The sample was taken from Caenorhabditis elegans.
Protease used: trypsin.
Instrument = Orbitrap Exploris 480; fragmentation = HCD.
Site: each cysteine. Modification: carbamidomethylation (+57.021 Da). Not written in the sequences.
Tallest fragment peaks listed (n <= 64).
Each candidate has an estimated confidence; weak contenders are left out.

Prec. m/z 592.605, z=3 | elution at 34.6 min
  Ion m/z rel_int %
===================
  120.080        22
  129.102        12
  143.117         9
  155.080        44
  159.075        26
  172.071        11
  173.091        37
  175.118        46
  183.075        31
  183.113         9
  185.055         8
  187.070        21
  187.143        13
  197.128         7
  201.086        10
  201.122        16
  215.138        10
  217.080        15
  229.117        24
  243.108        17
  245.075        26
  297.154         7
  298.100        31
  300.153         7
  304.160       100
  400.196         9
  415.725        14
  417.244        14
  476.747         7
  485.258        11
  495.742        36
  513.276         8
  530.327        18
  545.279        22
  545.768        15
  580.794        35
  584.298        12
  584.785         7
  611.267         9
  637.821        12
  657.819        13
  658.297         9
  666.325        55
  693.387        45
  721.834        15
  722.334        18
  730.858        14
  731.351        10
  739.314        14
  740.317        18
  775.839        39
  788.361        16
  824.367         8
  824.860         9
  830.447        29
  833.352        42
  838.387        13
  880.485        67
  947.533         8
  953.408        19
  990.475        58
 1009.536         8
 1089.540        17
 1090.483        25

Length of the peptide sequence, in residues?
Number of residues: 15.

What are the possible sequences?
EADEGNAVCHYLIER, 99%

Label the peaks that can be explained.
int AD-CO (159.075), int GN (172.071), a2+ (173.091), y1+ (175.118), b2-H2O+ (183.075), int AD (187.070), b2+ (201.086), int DE-CO (217.080), int GNA (243.108), int DE (245.075), b3-H2O+ (298.100), y2+ (304.160), y6++ (415.725), y3+ (417.244), y7++ (495.742), y4+ (530.327), y8++ (545.279), y9++ (580.794), y10++ (637.821), y11-NH3++ (657.819), y11++ (666.325), y5+ (693.387), y12-H2O++ (721.834), y12-NH3++ (722.334), y13++ (788.361), y6+ (830.447), y7+ (990.475), y8+ (1089.540)

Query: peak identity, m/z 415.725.
The peak at m/z 415.725 belongs to y6++, i.e. the last 6 residues (HYLIER), charge 2+.

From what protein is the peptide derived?
Cell death abnormality protein 2 (ced-2, Q9NHC3), residues 55 to 69.